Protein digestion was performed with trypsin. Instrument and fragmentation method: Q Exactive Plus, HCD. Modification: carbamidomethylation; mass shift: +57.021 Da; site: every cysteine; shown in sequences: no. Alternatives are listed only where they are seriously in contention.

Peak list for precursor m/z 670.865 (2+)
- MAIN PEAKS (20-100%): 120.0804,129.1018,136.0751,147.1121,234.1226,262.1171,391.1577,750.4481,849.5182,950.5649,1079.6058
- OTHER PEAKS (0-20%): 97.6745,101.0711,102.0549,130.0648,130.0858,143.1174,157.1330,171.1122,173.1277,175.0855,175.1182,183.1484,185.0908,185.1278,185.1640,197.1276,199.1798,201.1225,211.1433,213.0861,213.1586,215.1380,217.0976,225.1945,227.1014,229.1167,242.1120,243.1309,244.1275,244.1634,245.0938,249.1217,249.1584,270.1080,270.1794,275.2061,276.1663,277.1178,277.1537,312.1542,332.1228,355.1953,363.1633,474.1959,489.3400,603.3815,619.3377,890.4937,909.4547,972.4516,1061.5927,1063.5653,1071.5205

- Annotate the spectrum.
  147.1121 -> y1; 275.2061 -> y2; 489.3400 -> y4; 603.3815 -> y5; 750.4481 -> y6; 849.5182 -> y7; 950.5649 -> y8; 1079.6058 -> y9; 262.1171 -> b2; 391.1577 -> b3; 129.1018 -> y1-H2O; 130.0858 -> y1-NH3; 1061.5927 -> y9-H2O; 245.0938 -> b2-NH3; 474.1959 -> b4-H2O; 234.1226 -> a2; 363.1633 -> a3; 173.1277 -> internal TV-CO; 197.1276 -> internal TL-H2O; 201.1225 -> internal TV; 215.1380 -> internal TL; 249.1217 -> internal FE-CO; 277.1178 -> internal FE; 102.0549 -> immonium E; 120.0804 -> immonium F

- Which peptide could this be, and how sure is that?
  NFETVFNTLKK
Reliability: 0.99
Competing matches: none

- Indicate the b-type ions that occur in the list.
  b2 and b3.

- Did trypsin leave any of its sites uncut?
  1, located after K10.

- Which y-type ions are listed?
  y1, y2, y4, y5, y6, y7, y8 and y9.